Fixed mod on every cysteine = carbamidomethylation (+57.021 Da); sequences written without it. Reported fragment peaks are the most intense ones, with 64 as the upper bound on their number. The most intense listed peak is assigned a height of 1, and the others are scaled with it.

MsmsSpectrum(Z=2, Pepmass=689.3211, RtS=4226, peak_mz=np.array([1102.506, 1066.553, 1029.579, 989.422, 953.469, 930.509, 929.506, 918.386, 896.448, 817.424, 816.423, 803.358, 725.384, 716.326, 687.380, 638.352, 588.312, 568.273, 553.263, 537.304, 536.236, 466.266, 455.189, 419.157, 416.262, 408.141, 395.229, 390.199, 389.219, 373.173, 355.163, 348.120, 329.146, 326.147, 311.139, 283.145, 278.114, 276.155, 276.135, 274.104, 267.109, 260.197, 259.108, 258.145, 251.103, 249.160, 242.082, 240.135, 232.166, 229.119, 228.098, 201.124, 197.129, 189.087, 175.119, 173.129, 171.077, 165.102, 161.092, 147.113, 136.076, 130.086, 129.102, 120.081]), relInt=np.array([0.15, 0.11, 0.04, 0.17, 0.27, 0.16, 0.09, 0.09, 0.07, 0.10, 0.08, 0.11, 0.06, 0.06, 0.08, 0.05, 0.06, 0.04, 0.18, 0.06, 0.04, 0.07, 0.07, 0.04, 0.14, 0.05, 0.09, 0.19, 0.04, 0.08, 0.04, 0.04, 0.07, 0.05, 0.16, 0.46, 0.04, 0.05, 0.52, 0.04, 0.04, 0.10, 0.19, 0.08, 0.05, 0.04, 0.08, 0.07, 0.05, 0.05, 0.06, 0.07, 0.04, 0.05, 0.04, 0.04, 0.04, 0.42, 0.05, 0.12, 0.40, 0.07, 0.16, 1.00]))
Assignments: 120.081 [imm F]; 276.135 [b2]; 136.076 [imm Y]; 390.199 [y3]; 259.108 [b2-NH3]; 553.263 [y4]; 989.422 [y8]; 129.102 [y1-H2O]; 147.113 [y1]; 803.358 [y6]; 918.386 [y7]; 373.173 [y3-NH3]; 258.145 [y2-H2O]; 130.086 [y1-NH3]; 716.326 [y5]; 251.103 [int(SY)]; 276.155 [y2]; 389.219 [b3]; 274.104 [int(ADS)]; 536.236 [y4-NH3]; 278.114 [int(YN)]
ID: FQIADSYYNEK (confidence 0.99)
PTMs: none
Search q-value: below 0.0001
From protein: Tetratricopeptide repeat protein (HMPREF0397_1026, D5RCU1)
Species: Fusobacterium nucleatum
Likely co-fragmented peptide: TSGTVLEVGDGIAR (2+), giving 175.119 [y1]; 189.087 [b2]; 416.262 [y4]; 588.312 [y6]; 687.380 [y7]; 816.423 [y8]; 929.506 [y9]

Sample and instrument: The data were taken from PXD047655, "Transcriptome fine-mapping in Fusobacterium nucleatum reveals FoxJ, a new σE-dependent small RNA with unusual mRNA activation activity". The origin of the sample is Fusobacterium nucleatum subsp. nucleatum ATCC 23726. Recorded for this sample: strain: ATCC 23726; material: cells; genome: NZ_CP028109.1. Proteolysis was carried out with trypsin. Instrument: Orbitrap Fusion; fragmentation: HCD.